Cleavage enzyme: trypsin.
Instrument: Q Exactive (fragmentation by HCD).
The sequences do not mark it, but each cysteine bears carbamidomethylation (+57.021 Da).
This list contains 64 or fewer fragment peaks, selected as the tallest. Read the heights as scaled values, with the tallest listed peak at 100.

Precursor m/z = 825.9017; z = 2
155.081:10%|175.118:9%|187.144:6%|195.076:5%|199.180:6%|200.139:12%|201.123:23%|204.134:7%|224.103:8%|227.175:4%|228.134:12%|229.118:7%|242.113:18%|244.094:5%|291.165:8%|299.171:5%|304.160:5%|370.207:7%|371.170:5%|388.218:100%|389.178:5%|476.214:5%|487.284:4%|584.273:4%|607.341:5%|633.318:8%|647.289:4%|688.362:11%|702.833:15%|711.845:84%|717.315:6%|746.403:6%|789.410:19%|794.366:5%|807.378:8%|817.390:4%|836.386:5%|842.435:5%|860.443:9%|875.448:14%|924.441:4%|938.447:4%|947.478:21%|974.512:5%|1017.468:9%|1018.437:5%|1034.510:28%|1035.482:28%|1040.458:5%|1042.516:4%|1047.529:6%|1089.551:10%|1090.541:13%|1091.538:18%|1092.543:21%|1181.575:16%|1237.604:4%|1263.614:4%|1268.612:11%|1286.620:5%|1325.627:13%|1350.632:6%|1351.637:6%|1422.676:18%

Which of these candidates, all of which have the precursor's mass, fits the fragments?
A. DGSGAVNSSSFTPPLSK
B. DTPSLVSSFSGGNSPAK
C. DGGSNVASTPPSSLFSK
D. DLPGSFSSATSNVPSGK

The answer is DLPGSFSSATSNVPSGK, option D. How many b and y ions match? 0 for A, 0 for B, 0 for C and 15 for D.

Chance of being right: 0.99
Fragment assignments:
155.08	int(PG)
201.12	a2
204.13	y2
224.10	int(PGS-H2O)
229.12	b2
242.11	int(PGS)
291.17	y3
370.21	y4-H2O
388.22	y4
389.18	int(PGSF)
476.21	int(PGSFS)
487.28	y5
688.36	y7
702.83	y15-H2O²⁺
711.85	y15²⁺
789.41	y8
817.39	precursor-NH3²⁺
842.44	y9-H2O
860.44	y9
947.48	y10
1034.51	y11
1181.58	y12
1268.61	y13
1325.63	y14
1422.68	y15